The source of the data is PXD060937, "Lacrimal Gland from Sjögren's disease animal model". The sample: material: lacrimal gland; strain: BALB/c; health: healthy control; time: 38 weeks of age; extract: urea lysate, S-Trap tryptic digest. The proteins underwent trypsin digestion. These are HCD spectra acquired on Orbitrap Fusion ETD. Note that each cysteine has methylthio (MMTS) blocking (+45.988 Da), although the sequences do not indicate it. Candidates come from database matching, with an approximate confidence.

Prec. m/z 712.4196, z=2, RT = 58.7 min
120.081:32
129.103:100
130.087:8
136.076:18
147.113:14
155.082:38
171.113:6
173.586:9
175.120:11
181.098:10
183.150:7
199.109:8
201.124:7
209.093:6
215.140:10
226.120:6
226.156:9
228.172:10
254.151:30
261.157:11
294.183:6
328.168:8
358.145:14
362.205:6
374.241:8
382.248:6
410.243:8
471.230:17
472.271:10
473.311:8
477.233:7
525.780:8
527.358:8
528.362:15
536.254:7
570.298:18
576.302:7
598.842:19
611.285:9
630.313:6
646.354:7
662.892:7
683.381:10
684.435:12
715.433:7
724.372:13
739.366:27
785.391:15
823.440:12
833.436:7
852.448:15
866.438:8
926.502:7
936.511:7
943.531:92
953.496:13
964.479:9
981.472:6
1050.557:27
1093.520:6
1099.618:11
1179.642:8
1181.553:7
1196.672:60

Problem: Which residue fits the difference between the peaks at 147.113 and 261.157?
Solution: The step is 114.044; asparagine (N) has residue mass 114.043 and matches it.

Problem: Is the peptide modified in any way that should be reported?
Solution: No, none.

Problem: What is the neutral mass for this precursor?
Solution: (m/z − 1.00728) × 2 = 1422.825 Da.

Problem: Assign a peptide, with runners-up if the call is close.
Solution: VKPGVPMEIVLNK [99%]

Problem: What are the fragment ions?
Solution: 129.103 -> y1-H2O | 130.087 -> y1-NH3 | 147.113 -> y1 | 228.172 -> b2 | 254.151 -> PGV internal | 261.157 -> y2 | 358.145 -> PME internal | 374.241 -> y3 | 382.248 -> b4 | 471.230 -> PMEI internal | 472.271 -> y8++ | 473.311 -> y4 | 570.298 -> PMEIV internal | 598.842 -> y11++ | 611.285 -> PGVPME internal | 662.892 -> y12++ | 683.381 -> PMEIVL internal | 715.433 -> y6 | 926.502 -> y8-NH3 | 943.531 -> y8 | 1099.618 -> y10 | 1179.642 -> y11-NH3 | 1196.672 -> y11

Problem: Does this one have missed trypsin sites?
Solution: No missed cleavages.

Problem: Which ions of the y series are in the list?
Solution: y1, y2, y3, y4, y6, y8, y10, y11 and y12.

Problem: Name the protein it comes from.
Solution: Hypoxia up-regulated protein 1 (Hyou1, Q9JKR6), residues 50 to 62.